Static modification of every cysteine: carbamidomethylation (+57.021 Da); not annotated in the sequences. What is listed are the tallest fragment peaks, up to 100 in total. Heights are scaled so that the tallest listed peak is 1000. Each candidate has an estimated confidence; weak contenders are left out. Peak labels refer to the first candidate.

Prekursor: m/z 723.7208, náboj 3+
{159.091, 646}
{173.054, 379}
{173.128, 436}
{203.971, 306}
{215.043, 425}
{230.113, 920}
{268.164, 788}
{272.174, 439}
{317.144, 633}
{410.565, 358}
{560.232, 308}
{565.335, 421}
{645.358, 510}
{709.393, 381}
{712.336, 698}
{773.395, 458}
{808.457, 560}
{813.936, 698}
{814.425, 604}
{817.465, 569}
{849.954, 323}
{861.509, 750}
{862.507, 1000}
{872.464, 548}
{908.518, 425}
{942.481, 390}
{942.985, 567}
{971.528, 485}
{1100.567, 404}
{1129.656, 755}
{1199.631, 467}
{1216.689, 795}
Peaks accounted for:
159.09,immonium W
268.16,b3-18
272.17,y2
709.39,y6-64
773.40,y6
813.94,y14^2
872.46,y7
942.48,y16^2
942.99,y16^2 13C
971.53,y8
1100.57,y9
1199.63,y10
Interpretation: ATIWAGKNQVEVVEM[Oxidation]PKPR [90%]
Molecular formula: C96H157N27O28S
Theoretical neutral mass: 2168.1412 Da
Mass error: -0.3 ppm
Bond coverage: 8 of 18
Organism: Aspergillus brasiliensis

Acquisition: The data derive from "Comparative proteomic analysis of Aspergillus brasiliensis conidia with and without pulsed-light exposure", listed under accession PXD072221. The sample originates from Aspergillus brasiliensis CBS 101740. Conditions of this sample: strain: CBS 101740; material: conidia; treatment: pulsed light; dose: 1.24 J/cm2. Proteolysis: trypsin. The instrument used was Q Exactive HF.